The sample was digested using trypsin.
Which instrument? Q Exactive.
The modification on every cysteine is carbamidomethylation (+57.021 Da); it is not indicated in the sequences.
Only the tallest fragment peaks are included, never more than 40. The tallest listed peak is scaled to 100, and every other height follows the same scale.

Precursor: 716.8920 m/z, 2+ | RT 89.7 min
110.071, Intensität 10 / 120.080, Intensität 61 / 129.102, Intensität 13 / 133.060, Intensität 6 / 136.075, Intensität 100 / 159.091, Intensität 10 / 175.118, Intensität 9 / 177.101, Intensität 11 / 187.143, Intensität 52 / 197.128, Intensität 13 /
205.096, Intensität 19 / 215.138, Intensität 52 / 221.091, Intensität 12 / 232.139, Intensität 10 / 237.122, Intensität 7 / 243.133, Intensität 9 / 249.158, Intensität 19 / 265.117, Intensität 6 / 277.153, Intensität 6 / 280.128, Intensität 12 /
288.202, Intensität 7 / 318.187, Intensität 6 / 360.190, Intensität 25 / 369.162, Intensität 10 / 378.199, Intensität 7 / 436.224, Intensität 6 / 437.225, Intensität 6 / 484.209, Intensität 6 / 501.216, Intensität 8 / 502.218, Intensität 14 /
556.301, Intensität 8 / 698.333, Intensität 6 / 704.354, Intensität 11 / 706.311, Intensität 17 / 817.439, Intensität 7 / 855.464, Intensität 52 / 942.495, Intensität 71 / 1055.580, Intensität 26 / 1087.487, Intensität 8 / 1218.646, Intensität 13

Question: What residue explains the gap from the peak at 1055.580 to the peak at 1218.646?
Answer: A residue mass of 163.063, that of tyrosine (Y), matches the observed gap of 163.066.

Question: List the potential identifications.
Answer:
1. LTYISPNLNELR	firm, 99%

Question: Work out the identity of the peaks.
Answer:
136.08: Imm-Y
942.50: y8+
187.14: a2+
855.46: y7+
215.14: b2+
1055.58: y9+
360.19: b3-H2O+
249.16: YI-CO internal
1218.65: y10+
197.13: b2-H2O+
175.12: y1+
243.13: EL internal
288.20: y2+
378.20: b3+
237.12: TY-CO internal
277.15: YI internal
265.12: TY internal

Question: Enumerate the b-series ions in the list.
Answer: b2 and b3.

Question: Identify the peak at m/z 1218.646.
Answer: The annotation at m/z 1218.646 is y10+, which stands for the last 10 residues (YISPNLNELR), charge 1+.

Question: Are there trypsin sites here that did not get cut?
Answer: There are none.

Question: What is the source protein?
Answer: K16330 (MEDL_6946, A0A8S3QAM9), residues 460 to 471.